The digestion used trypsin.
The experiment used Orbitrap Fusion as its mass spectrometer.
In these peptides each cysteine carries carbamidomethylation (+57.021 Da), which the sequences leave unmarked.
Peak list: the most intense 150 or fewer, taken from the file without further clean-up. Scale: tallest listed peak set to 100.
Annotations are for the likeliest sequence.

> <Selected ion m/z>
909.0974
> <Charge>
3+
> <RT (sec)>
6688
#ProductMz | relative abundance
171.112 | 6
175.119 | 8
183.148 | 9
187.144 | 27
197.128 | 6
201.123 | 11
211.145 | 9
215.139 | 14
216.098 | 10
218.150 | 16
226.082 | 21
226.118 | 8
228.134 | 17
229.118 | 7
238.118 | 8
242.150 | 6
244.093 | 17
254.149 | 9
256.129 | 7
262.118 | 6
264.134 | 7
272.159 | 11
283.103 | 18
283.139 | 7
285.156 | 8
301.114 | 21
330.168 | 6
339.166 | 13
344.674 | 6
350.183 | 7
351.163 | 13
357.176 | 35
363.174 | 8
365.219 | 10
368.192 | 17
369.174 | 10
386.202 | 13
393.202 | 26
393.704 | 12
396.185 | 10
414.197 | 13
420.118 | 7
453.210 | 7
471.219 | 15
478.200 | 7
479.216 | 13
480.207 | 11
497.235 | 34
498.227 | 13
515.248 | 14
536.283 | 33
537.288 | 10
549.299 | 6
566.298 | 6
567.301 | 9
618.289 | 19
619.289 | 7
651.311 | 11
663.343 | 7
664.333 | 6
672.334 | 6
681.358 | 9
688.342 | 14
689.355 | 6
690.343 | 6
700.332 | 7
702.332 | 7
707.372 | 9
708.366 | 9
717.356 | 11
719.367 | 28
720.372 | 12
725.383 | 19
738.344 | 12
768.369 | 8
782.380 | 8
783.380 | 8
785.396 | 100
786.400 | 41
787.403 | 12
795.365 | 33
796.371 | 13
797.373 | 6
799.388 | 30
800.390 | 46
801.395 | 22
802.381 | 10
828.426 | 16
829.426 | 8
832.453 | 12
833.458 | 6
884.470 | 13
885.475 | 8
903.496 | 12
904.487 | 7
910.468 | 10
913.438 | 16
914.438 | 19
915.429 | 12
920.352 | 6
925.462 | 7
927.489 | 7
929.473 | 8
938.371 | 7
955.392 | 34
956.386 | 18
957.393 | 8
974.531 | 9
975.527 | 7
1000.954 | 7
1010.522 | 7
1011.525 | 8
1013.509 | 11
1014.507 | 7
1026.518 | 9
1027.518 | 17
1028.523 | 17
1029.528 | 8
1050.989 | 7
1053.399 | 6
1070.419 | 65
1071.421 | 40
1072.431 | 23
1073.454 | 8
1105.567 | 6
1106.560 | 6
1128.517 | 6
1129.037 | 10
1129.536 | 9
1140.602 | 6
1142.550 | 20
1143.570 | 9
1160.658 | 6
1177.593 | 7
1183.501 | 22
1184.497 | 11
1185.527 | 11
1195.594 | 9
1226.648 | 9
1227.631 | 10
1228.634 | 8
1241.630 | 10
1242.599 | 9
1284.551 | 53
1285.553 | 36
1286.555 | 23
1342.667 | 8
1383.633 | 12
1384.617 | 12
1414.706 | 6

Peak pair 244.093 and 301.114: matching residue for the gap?
The observed gap, 57.021, agrees with the residue mass of glycine (G), 57.021.

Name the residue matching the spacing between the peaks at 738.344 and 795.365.
The two peaks differ by 57.021; this matches glycine (G), residue mass 57.021.

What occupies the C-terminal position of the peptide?
Lysine (K).

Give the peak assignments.
218.15: y2 +AK, 365.22: y3 +F, 536.28: y5 +GN, 651.31: y6 +D, 738.34: y7 +S, 795.37: y8 +G, 955.39: y9 +C, 478.20: y9(2+), 1070.42: y10 +D, 1183.50: y11 +I, 1284.55: y12 +T, 1383.63: y13 +V, 1000.95: y19(2+), 244.09: b2 +EN, 301.11: b3 +G, 414.20: b4 +L, 515.25: b5 +T, 725.38: b7 +PL, 1195.59: b12, 1342.67: b13 +F, 201.12: y2-NH3, 938.37: y9-NH3, 1053.40: y10-NH3, 226.08: b2-H2O, 283.10: b3-H2O, 396.19: b4-H2O, 497.24: b5-H2O, 707.37: b7-H2O, 1177.59: b12-H2O, 216.10: a2, 386.20: a4, 238.12: PSA-H2O internal, 256.13: PSA internal, 285.16: NGL internal, 330.17: TID internal, 357.18: PSAT internal, 420.12: DCGS internal, 471.22: PSATN internal, 618.29: PSATNF internal, 537.29: y5+i, 619.29: PSATNF internal+i, 796.37: y8+i, 797.37: y8+2i, 1071.42: y10+i, 1072.43: y10+2i, 1184.50: y11+i, 1285.55: y12+i, 1286.56: y12+2i

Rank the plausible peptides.
ENGLTPLPSATNFVTIDCGSDGNFAK
Certainty: 0.99
Probably mixed in: IGTMWSIINPPGCVNR, charge 2, m/z 907.95; its peaks: 171.11: b2, 175.12: y1, 272.16: b3, 702.33: y6, 799.39: y7, 1026.52: y9